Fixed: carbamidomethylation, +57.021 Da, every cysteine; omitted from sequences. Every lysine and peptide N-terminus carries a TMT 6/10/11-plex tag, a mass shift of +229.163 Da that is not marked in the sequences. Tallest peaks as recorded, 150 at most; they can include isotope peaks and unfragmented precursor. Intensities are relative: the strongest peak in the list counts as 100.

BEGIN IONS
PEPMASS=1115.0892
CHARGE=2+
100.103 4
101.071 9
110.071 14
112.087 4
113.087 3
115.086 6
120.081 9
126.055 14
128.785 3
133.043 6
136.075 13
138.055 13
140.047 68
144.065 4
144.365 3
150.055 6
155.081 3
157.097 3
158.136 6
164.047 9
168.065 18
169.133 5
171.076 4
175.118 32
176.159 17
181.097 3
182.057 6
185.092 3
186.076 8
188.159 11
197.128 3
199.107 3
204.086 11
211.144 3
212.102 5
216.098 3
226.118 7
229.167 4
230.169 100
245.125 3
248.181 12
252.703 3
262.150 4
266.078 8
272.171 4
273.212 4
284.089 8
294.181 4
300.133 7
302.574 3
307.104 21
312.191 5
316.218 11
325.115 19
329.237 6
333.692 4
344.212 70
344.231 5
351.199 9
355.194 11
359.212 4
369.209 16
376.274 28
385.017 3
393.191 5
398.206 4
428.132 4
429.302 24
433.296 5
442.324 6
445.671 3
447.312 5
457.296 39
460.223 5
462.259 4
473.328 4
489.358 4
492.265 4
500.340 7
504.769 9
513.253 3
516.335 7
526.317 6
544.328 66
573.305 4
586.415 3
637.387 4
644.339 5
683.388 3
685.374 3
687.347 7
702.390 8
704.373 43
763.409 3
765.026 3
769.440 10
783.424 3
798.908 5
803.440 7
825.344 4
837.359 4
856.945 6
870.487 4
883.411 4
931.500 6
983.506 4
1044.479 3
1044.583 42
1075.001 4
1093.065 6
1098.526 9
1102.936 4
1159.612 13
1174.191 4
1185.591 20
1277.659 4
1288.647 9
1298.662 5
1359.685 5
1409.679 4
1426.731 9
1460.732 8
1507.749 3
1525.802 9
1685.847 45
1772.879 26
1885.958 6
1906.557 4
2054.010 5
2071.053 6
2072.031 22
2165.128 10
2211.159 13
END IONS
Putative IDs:
1) NISPQTAEDLQVPTLMSR: 99%
PTMs: only the fixed ones
Theoretical neutral mass: 2228.1674 Da
Error: -1.6 ppm
Matched intensity: 50%
Cleavages seen: 14 of 17
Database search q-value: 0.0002
Stretches of unproven order: P4-Q5, P13-L15
Identified fragments: 175.118 (y1 +R); 262.150 (y2 +S); 393.191 (y3 +M); 704.373 (y6 +PTL); 803.440 (y7 +V); 931.500 (y8 +Q); 1044.583 (y9 +L); 1159.612 (y10 +D); 1288.647 (y11 +E); 1359.685 (y12 +A); 1460.732 (y13 +T); 1685.847 (y15 +PQ); 1772.879 (y16 +S); 1885.958 (y17 +I); 344.212 (b1 +N); 457.296 (b2 +I); 544.328 (b3 +S); 769.440 (b5 +PQ); 870.487 (b6 +T); 1185.591 (b9 +AED); 1426.731 (b11 +LQ); 1525.802 (b12 +V); 245.125 (y2-NH3); 687.347 (y6-NH3); 526.317 (b3-H2O); 316.218 (a1); 429.302 (a2); 516.335 (a3); 157.097 (internal SP-CO); 169.133 (internal VP-CO); 181.097 (internal PT-H2O); 185.092 (internal SP); 197.128 (internal VP); 199.107 (internal PT); 226.118 (internal PQ); 294.181 (internal PTL-H2O); 312.191 (internal PTL); 101.071 (imm Q); 112.087 (imm R-NH3); 230.169 (cleaved tag)

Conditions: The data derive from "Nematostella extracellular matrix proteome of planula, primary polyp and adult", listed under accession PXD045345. Species sampled: Nematostella vectensis. Recorded for this sample: material: decellularized mesoglea (extracellular matrix). Protease for the digest: trypsin. Spectra from Q Exactive.